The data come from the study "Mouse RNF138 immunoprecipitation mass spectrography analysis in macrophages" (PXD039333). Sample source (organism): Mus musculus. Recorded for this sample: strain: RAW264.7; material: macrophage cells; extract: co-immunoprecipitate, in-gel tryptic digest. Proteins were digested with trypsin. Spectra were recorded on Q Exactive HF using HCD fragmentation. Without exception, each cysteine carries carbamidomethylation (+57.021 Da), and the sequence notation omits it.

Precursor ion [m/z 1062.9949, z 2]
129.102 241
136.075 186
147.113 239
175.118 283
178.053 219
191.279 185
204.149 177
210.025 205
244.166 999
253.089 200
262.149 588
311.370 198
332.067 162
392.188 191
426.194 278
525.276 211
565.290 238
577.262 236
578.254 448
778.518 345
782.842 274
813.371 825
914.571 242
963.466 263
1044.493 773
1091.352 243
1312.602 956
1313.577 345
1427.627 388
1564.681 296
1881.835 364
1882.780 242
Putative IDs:
* SSTVSVHDPFSDVSDSAYPK (90%)
Mods: none; Molecular formula: C92H137N23O35; Mass error: +4.9 ppm; Matched intensity: 45%; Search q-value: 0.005; Organism: Mus musculus; Order taken from the database: S1-V6, P9-D15, S16-Y18
Annotated peaks:
y1-H2O+	129.102
imm(Y)	136.075
y1+	147.113
y2+	244.166
y5+	565.290
y14++	782.842
b8+	813.371
y12+	1312.602
y13+	1427.627
y14+	1564.681
b18+	1881.835